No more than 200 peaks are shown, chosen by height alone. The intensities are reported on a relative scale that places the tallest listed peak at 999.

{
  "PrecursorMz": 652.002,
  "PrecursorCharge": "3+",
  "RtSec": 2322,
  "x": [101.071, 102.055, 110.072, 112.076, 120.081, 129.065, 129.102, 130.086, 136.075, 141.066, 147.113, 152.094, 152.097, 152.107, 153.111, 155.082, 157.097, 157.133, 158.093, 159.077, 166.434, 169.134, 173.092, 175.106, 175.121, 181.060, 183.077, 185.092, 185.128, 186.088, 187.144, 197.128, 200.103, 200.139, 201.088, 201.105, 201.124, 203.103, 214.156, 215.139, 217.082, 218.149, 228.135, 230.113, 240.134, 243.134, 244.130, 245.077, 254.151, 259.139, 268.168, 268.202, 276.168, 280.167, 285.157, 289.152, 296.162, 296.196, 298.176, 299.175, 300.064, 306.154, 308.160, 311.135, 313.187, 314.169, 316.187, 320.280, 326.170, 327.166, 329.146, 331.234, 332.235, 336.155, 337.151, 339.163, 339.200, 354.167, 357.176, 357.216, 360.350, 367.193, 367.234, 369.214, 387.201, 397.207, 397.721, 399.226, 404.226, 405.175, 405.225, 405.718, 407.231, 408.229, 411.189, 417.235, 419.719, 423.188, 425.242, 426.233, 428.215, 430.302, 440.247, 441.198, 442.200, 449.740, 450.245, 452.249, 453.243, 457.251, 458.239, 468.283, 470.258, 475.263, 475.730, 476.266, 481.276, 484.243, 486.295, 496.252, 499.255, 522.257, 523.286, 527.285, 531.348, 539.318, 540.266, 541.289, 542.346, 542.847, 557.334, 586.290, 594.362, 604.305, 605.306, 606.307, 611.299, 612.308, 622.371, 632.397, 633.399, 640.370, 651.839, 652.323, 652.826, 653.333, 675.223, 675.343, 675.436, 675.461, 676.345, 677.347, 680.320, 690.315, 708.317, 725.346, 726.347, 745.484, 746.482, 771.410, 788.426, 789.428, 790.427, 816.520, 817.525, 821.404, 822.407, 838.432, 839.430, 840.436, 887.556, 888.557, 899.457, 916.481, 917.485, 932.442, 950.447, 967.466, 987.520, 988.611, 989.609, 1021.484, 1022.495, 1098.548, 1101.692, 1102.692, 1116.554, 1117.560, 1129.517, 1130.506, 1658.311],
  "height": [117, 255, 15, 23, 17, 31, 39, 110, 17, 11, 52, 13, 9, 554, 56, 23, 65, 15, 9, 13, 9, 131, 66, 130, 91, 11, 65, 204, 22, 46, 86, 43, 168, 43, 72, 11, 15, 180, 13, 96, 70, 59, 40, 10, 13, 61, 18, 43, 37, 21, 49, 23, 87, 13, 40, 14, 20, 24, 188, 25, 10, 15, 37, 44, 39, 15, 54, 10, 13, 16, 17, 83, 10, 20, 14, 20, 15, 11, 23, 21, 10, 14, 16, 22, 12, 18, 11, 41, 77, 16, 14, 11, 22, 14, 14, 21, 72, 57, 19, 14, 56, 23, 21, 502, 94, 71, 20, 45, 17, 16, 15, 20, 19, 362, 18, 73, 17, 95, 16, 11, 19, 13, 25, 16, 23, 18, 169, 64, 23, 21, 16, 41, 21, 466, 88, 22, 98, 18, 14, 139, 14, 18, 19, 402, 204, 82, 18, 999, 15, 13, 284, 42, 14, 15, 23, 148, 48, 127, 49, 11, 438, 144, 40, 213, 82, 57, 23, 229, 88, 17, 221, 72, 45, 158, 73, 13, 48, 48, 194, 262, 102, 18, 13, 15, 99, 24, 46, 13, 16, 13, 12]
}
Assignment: DEK(+68.03)VANLEAQLAEAQTR (firm, 99%)
Modifications: crotonylation on K3; Chemical formula: C82H136N24O31; Calculated mass: 1952.9803 Da; Cleavages seen: 15 of 16; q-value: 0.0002; From protein: Protein GrpE (grpE, P09372); Location: 41-57; Species: Escherichia coli
Matched peaks: {"101.071": "Q immonium", "102.055": "E immonium", "157.133": "internal-LA-CO", "158.093": "y(1)-NH3+", "173.092": "internal-EA-CO", "175.121": "y(1)+", "183.077": "internal-EA-H2O", "185.128": "internal-LA", "186.088": "internal-AN", "200.103": "internal-AQ", "200.139": "internal-NL-CO", "201.088": "internal-EA", "201.105": "internal-AQ M+1", "215.139": "internal-LE-CO", "217.082": "a(2)+", "228.135": "internal-NL", "230.113": "internal-QT", "243.134": "internal-LE", "245.077": "b(2)+", "259.139": "y(2)-NH3+", "268.202": "internal-K(+68.03)V-CO", "276.168": "y(2)+", "285.157": "internal-VAN", "296.162": "internal-LEA-H2O", "296.196": "internal-K(+68.03)V", "298.176": "internal-EK(+68.03)-CO", "306.154": "b(5)++", "308.160": "internal-EK(+68.03)-H2O", "311.135": "internal-EAQ-H2O", "313.187": "internal-AQL", "314.169": "internal-LEA", "326.170": "internal-EK(+68.03)", "329.146": "internal-EAQ", "354.167": "b(6)-H2O++", "357.176": "internal-NLE", "367.234": "internal-K(+68.03)VA", "387.201": "y(3)-NH3+", "404.226": "y(3)+", "407.231": "internal-EK(+68.03)V-H2O", "419.719": "b(7)++", "423.188": "b(3)-H2O+", "425.242": "internal-EK(+68.03)V", "428.215": "internal-ANLE", "441.198": "b(3)+", "442.200": "b(3)+ M+1", "449.740": "y(8)-H2O++", "450.245": "y(8)-H2O++ M+1", "457.251": "y(4)-H2O+", "458.239": "y(4)-NH3+", "475.263": "y(4)+", "475.730": "b(8)-NH3++", "476.266": "y(4)+ M+1", "481.276": "internal-K(+68.03)VAN", "484.243": "b(8)++", "522.257": "b(4)-H2O+", "540.266": "b(4)+", "586.290": "y(5)-H2O+", "604.305": "y(5)+", "605.306": "y(5)+ M+1", "606.307": "y(5)+ M+2", "611.299": "b(5)+", "612.308": "b(5)+ M+1", "675.343": "y(6)+", "676.345": "y(6)+ M+1", "677.347": "y(6)+ M+2", "708.317": "b(6)-NH3+", "725.346": "b(6)+", "726.347": "b(6)+ M+1", "788.426": "y(7)+", "789.428": "y(7)+ M+1", "790.427": "y(7)+ M+2", "821.404": "b(7)-NH3+", "822.407": "b(7)-NH3+ M+1", "838.432": "b(7)+", "839.430": "b(7)+ M+1", "840.436": "b(7)+ M+2", "899.457": "y(8)-NH3+", "916.481": "y(8)+", "917.485": "y(8)+ M+1", "950.447": "b(8)-NH3+", "967.466": "b(8)+", "987.520": "y(9)+", "1021.484": "b(9)-NH3+", "1022.495": "b(9)-NH3+ M+1", "1098.548": "y(10)-H2O+", "1116.554": "y(10)+", "1117.560": "y(10)+ M+1"}
Another precursor seems to contribute: TTLTAAITTVLAK, charge 2, m/z 652.40; its peaks: y(1)+ 147.113, b(2)+ 203.103, y(2)+ 218.149, b(3)+ 316.187, y(3)+ 331.234, b(4)+ 417.235, y(4)+ 430.302, y(5)+ 531.348, y(6)+ 632.397, y(7)+ 745.484, y(8)+ 816.520, y(9)+ 887.556, y(10)+ 988.611, y(11)+ 1101.692

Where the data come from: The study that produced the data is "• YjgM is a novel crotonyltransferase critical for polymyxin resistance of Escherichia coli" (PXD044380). The sample was sourced from Escherichia coli. The sample: material: whole-cell protein; genotype: wild type; extract: crotonyl-lysine peptide enrichment. The protease here was trypsin. Instrument: Q Exactive, HCD.